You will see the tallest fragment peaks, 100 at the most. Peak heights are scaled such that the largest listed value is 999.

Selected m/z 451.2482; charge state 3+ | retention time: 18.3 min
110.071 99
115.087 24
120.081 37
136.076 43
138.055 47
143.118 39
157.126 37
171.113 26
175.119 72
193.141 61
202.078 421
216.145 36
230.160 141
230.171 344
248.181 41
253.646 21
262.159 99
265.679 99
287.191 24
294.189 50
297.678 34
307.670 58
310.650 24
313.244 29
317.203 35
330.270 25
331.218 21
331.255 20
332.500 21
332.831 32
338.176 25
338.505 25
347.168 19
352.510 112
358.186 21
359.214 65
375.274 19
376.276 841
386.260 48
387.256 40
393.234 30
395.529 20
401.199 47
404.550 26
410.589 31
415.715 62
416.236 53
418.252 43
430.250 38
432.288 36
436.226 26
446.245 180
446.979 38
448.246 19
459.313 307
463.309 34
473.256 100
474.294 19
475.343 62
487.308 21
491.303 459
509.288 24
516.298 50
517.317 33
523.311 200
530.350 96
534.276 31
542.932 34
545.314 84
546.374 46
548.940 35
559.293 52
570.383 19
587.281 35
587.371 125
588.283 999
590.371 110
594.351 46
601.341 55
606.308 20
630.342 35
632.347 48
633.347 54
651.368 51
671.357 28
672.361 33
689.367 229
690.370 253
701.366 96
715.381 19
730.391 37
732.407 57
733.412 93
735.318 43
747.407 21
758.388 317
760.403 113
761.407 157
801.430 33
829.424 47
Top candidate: (+229.16)-GEGDLGAM(+15.99)K(+229.16) - 0.99
Mods: a TMT 6/10/11-plex tag on the N-terminus, oxidation on M8 and a TMT 6/10/11-plex tag on K9; Formula: C51[13C]8H100N12[15N]2O19S; Error: +0.6 ppm; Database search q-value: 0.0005; Source protein: Threonine--tRNA ligase (thrS, A0A411DN11); Observed mass: 1350.723 Da; Residues the ladder does not order: none
Marked peaks:
y1: 376.276
y2: 523.311
y2²⁺: 262.159
y3: 594.351
y3²⁺: 297.678
y4: 651.368
b1: 287.191
b2: 416.236
b3: 473.256
b4: 588.283
b5: 701.366
b6: 758.388
b7: 829.424
y2-CH4SO: 459.313
y2-CH4SO²⁺: 230.160
y2-NH3²⁺: 253.646
y3-CH4SO: 530.350
y3-CH4SO²⁺: 265.679
y4-CH4SO: 587.371
a6: 730.391
a7: 801.430
whole tag: 230.171

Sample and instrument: The specimen is from Chryseobacterium sp. P567. Experimental condition: strain: WX1; material: cells; time: 24 h; medium: doxycycline degradation medium. Cleavage enzyme: trypsin. Peptides were fragmented with HCD and the spectra were recorded on Orbitrap Exploris 480.